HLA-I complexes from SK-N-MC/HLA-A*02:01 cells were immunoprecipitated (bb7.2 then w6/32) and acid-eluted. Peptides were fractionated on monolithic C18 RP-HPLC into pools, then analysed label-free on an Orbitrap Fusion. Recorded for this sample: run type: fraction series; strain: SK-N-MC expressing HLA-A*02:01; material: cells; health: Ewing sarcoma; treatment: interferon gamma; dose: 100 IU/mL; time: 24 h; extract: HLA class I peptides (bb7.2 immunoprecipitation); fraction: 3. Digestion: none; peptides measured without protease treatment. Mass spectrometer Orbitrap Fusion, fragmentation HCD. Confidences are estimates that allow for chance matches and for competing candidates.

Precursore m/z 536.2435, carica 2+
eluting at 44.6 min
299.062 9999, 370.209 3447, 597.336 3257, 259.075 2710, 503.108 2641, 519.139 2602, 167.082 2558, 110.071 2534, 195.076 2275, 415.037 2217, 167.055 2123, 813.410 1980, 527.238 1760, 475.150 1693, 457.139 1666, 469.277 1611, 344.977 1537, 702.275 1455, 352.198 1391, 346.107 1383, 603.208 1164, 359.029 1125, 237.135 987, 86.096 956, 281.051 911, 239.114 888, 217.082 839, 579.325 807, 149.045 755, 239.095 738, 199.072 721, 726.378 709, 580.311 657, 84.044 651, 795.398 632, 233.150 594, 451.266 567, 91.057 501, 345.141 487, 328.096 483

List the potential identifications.
(-17.03)-QM(+15.99)SEQVHTL (99%)

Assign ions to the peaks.
370.209: y3, 597.336: y5, 259.075: b2, 110.071: H immonium, 195.076: b2-CH4SO, 813.410: y7, 527.238: prec-H2O++, 475.150: b4, 457.139: b4-H2O, 469.277: y4, 702.275: b6, 352.198: y3-H2O, 346.107: b3, 603.208: b5, 237.135: internal VH, 86.096: L/I immonium, 239.114: internal HT, 217.082: internal SE, 579.325: y5-H2O, 199.072: internal SE-H2O, 726.378: y6, 580.311: y5-NH3, 84.044: a1, 795.398: y7-H2O, 233.150: y2, 451.266: y4-H2O, 345.141: internal SEQ, 328.096: b3-H2O

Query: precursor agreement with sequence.
Taking 536.2424 as the calculated m/z, the error equals +2.0 ppm.

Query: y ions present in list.
y2, y3, y4, y5, y6 and y7.